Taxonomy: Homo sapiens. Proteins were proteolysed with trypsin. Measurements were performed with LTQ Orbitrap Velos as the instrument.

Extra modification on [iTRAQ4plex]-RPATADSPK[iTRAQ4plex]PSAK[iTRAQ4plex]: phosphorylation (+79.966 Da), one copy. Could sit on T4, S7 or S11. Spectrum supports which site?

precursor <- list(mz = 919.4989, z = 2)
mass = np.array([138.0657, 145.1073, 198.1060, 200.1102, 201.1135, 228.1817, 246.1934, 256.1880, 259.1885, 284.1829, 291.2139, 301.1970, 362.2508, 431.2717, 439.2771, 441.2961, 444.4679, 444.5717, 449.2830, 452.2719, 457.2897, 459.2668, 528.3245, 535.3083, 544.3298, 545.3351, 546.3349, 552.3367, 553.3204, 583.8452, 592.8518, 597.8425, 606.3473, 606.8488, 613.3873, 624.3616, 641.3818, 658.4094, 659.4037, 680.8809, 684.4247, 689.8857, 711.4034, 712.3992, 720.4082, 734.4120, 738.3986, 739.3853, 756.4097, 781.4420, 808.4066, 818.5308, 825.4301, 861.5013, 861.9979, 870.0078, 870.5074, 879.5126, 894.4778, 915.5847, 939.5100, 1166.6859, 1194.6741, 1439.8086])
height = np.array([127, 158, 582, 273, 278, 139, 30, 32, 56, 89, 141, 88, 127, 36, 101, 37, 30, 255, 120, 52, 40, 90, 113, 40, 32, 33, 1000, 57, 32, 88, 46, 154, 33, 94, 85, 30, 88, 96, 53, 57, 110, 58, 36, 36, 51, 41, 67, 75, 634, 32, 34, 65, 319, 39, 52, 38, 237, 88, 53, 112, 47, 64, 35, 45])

Fits S7, not T4: b5+ at 641.3818 and b6+ at 756.4097. Take y4+ at 546.3349, y5+ at 818.5308 and y6+ at 915.5847: this evidence fits S7 and not S11. S7 is the site: [iTRAQ4plex]-RPATADS[Phospho]PK[iTRAQ4plex]PSAK[iTRAQ4plex].

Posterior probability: 0.99
Assignments:
y1+ +K[iTRAQ4plex]: 291.2139
y2+ +A: 362.2508
y3+ +S: 449.2830
y4+ +P: 546.3349
y5+ +K[iTRAQ4plex]: 818.5308
y6+ +P: 915.5847
b5+: 641.3818
b6+ +D: 756.4097
y3-H2O+: 431.2717
y4-H2O+: 528.3245
y12-H3PO4+: 1439.8086
y12-H3PO4++: 720.4082
b3-NH3+: 452.2719
b4-H2O+: 552.3367
b4-NH3+: 553.3204
b5-NH3+: 624.3616
b6-H2O+: 738.3986
b6-NH3+: 739.3853
b7-H3PO4+: 825.4301
b9-H3PO4+: 1194.6741
b9-H3PO4++: 597.8425
b11-H3PO4++: 689.8857
a5+: 613.3873
prec-H3PO4++: 870.5074
internal K[iTRAQ4plex]PS-H2O: 439.2771
internal K[iTRAQ4plex]PS: 457.2897
cleaved tag: 145.1073